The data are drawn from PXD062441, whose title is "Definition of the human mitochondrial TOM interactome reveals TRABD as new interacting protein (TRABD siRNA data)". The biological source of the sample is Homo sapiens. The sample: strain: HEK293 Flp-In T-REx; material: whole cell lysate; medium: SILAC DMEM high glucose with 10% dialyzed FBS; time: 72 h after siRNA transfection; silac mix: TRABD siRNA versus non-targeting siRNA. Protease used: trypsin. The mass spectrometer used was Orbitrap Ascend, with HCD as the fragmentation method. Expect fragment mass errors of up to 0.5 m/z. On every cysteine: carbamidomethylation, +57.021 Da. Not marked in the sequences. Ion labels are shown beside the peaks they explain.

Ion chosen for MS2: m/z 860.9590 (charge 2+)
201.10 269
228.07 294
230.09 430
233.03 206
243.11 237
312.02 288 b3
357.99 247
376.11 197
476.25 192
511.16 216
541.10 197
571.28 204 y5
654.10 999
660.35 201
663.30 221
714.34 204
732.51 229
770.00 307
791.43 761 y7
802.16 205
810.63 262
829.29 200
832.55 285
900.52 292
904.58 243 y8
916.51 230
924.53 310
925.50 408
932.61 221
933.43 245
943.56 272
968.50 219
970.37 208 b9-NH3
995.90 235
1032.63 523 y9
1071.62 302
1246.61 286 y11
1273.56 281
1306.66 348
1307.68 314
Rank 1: ITPYDVQLGYSVLSR(+10.01)
Confidence: fairly confident
Next best: none in contention
Monoisotopic mass: 1719.9071 Da; Bond coverage: 6 of 14; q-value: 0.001; Source protein: Midasin (MDN1, Q9NU22); Location: 2013-2027; Taxon: Homo sapiens; Stretches of unproven order: I1-P3, D5-V6, G9-Y10, S11-R15